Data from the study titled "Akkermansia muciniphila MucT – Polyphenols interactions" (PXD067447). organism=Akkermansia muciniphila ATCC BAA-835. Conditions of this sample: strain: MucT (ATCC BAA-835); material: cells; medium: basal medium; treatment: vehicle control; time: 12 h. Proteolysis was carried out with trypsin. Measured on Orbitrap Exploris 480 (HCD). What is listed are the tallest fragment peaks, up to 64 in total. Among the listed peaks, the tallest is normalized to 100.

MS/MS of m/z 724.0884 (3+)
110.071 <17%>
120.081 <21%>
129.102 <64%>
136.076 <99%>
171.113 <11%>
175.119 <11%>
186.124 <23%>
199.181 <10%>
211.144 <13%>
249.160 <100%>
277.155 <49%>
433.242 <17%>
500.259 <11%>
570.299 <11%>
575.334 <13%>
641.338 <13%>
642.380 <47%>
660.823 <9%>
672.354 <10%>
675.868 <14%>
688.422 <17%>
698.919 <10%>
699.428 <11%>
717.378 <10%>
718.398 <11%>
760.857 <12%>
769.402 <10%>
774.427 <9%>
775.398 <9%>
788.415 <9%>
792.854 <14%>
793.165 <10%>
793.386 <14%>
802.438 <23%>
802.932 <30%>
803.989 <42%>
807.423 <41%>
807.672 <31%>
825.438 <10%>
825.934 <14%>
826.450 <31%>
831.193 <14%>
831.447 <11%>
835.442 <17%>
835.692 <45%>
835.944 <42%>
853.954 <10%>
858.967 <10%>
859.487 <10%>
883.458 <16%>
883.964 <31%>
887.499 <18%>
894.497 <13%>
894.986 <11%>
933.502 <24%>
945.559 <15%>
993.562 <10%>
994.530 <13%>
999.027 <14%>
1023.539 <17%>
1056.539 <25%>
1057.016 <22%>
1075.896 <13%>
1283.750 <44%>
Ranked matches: {"GKTYNPLLPQIEKLVAVMR": "90%"}
Matched intensity: 25%
From protein: Aldo/keto reductase (Amuc_1807, B2UN14)
Species: Akkermansia muciniphila
Annotation:
Y immonium	136.076
y1	175.119
b2	186.124
y5	575.334
y11(2+)	642.380
y6	688.422
y12(2+)	698.919
y14(2+)	803.989
b8	887.499
y8	945.559
y11	1283.750